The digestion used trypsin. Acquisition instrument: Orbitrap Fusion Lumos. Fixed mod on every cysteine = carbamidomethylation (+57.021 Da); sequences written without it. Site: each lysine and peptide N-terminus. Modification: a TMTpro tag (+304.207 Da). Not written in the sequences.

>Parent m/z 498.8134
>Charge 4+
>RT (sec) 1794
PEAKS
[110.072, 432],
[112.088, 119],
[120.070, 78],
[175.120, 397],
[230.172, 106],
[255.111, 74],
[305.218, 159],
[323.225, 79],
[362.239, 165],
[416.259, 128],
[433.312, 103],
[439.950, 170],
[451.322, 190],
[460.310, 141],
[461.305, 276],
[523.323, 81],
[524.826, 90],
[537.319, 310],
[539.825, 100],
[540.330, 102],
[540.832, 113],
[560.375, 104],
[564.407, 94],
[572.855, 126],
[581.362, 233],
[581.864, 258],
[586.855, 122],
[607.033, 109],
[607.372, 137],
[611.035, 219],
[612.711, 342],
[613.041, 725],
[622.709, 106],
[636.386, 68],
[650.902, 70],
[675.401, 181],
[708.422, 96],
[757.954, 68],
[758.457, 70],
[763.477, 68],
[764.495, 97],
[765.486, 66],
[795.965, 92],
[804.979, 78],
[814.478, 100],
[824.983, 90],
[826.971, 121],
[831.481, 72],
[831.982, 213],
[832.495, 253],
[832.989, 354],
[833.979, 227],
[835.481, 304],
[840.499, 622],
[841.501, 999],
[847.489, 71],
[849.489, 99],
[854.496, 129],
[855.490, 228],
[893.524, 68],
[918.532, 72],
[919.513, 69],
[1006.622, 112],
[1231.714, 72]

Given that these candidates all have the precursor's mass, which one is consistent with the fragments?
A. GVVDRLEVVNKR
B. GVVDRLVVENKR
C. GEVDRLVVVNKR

It is A, GVVDRLEVVNKR.

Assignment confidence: 0.99
Identified fragments: 175.120 = y1 | 537.319 = b7++ | 461.305 = b2 | 581.864 = y7++ 13C | 581.362 = y7++ | 675.401 = b4 | 439.950 = y8+++ | 362.239 = b1 | 305.218 = whole tag | 460.310 = y5++ | 416.259 = b5++ | 572.855 = y7-NH3++ | 586.855 = b8++ | 112.088 = Imm-R-NH3 | 560.375 = b3 | 433.312 = a2 | 814.478 = b5-NH3 | 708.422 = y9-NH3++ | 524.826 = y6++ | 758.457 = y10-NH3++ 13C | 650.902 = y8-NH3++ | 757.954 = y10-NH3++ | 636.386 = b9++